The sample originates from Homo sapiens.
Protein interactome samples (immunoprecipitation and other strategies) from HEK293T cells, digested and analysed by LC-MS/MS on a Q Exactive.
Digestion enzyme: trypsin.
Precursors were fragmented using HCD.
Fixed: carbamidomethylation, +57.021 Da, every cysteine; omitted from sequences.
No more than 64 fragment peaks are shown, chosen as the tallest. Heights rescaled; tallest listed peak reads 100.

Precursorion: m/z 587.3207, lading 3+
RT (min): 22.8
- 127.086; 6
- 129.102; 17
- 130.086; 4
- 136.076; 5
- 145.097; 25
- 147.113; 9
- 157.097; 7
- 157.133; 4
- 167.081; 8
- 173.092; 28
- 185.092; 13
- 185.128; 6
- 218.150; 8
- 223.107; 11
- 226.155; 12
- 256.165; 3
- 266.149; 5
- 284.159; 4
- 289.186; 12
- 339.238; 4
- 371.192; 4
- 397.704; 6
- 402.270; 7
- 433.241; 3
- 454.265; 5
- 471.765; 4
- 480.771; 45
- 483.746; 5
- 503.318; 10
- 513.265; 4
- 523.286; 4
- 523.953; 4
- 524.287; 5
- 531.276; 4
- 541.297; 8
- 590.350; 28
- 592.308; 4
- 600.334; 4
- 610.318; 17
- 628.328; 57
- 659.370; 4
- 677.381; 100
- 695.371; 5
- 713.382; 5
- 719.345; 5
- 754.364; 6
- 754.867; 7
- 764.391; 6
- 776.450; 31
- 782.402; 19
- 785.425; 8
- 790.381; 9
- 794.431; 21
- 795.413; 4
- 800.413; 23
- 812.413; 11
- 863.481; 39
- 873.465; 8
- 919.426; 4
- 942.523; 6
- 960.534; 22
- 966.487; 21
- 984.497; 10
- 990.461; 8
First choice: ATPKLDSSPSVSSTLAAK
Confidence: 0.99
Modifications: none; Formula: C75H130N20O28; Calculated monoisotopic mass: 1758.9363 Da; Matched intensity: 83%; Cleavages seen: 13 of 17; Protein match: Treacle protein (TCOF1, Q13428); Protein positions: 1221-1238; Observed mass: 1758.940 Da; Order not shown by the fragments: A1-T2, P3-L5, D6-S7
Peak annotations: y7 (677.38), int(PKLDSS) (628.33), y10²⁺ (480.77), y9 (863.48), y8 (776.45), b2 (173.09), y6 (590.35), y3²⁺ (145.10), b8 (800.41), y10 (960.53), y16²⁺ (794.43), b10-H2O (966.49), b8-H2O (782.40), y1-H2O (129.10), int(SP) (185.09), y3 (289.19), int(PK) (226.16), y5 (503.32), b10 (984.50), y1 (147.11), y2 (218.15), int(SP-H2O) (167.08), int(PKLDS) (541.30), y16-H2O²⁺ (785.43), int(SP-CO) (157.10), y4 (402.27), int(LA) (185.13), y10-H2O (942.52), b7 (713.38), y11²⁺ (524.29), b10-H2O²⁺ (483.75), int(PSV-H2O) (266.15), b7-H2O (695.37), int(PKLD) (454.27), y10-H2O²⁺ (471.77), int(SPSV) (371.19), int(PKL) (339.24), int(LA-CO) (157.13), y7-H2O (659.37), y1-NH3 (130.09), int(PSV) (284.16), b5²⁺ (256.17)